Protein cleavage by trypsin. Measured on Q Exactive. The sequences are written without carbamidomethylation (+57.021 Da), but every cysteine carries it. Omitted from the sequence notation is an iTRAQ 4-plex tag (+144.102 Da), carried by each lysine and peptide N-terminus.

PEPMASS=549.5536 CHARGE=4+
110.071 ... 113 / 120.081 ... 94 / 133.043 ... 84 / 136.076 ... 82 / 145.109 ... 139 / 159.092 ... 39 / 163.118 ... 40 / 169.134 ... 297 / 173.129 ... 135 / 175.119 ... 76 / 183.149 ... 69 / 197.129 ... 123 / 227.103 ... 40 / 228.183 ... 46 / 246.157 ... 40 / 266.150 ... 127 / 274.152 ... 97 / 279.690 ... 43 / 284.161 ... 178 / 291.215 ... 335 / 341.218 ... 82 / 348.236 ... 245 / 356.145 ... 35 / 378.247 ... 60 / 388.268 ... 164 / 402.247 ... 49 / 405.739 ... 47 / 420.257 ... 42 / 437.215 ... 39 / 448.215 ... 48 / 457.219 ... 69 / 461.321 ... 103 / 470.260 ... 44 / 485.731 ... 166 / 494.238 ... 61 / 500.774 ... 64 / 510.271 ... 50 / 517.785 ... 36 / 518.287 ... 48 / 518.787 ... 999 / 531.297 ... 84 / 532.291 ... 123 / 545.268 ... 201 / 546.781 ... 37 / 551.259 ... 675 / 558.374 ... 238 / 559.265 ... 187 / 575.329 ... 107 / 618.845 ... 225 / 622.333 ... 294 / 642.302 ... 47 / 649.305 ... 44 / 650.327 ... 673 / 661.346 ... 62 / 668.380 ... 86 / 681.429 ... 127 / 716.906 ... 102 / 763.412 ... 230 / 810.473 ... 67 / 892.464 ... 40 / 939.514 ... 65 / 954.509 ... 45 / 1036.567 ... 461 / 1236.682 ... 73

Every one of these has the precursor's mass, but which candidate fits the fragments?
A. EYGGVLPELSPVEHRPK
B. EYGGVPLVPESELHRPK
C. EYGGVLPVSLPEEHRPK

Selected: C, EYGGVLPVSLPEEHRPK. The number of matched b and y ions is 14 for A, 12 for B and 21 for C.

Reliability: 0.99
Ions assigned:
y1: 291.215
y2: 388.268
y4: 681.429
y4 2+: 341.218
y5: 810.473
y5 2+: 405.739
y6: 939.514
y6 2+: 470.260
y7: 1036.567
y7 2+: 518.787
y8 2+: 575.329
y9: 1236.682
y9 2+: 618.845
y10 2+: 668.380
y11 2+: 716.906
b1: 274.152
b2: 437.215
b3: 494.238
b4: 551.259
b5: 650.327
b6: 763.412
y7-NH3 2+: 510.271
a1: 246.157
a5: 622.333
int. PV-CO: 169.134
int. PV: 197.129
int. PE: 227.103
int. PVS-H2O: 266.150
int. PVS: 284.161
int. PEE: 356.145
int. PEEHR: 649.305
imm. H: 110.071
imm. Y: 136.076
tag ion: 145.109